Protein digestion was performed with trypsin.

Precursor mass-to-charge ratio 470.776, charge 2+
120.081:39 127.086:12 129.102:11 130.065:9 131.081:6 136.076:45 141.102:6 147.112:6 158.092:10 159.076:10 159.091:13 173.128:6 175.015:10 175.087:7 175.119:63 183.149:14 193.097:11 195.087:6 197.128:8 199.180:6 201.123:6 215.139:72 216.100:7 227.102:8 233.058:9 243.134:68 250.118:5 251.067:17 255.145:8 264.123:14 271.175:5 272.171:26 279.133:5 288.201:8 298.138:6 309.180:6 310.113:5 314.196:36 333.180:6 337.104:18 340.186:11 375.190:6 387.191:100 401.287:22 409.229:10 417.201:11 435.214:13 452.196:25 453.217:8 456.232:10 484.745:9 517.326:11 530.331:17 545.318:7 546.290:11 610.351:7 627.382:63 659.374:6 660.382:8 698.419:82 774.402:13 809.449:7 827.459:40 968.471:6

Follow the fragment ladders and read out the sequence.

Converting the precursor at m/z 470.776 (2+) to neutral mass gives 939.537 Da.

y ions in order from the C-terminus, measured from water plus a proton (19.018):
y1 175.119: +156.101 = R
y2 288.201: +113.082 = L/I
y3 401.287: +113.086 = L/I
y4 530.331: +129.044 = E
y5 627.382: +97.051 = P
y6 698.419: +71.037 = A
y7 827.459: +129.040 = E
Beyond the last y ion, up to the whole peptide (MH+): 113.09 = L/I

The peptide comes out as IEAPELLR, calculated mass 939.539 Da. Telling L from I takes more than these masses.

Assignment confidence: very high
Matched peaks: 158.092 (y1-17), 175.119 (y1), 215.139 (a2), 227.102 (int PE), 243.134 (b2), 271.175 (y2-17), 288.201 (y2), 298.138 (int EAP), 314.196 (y5(2+)), 340.186 (int PEL), 401.287 (y3), 530.331 (y4), 610.351 (y5-17), 627.382 (y5), 698.419 (y6), 809.449 (y7-18), 827.459 (y7)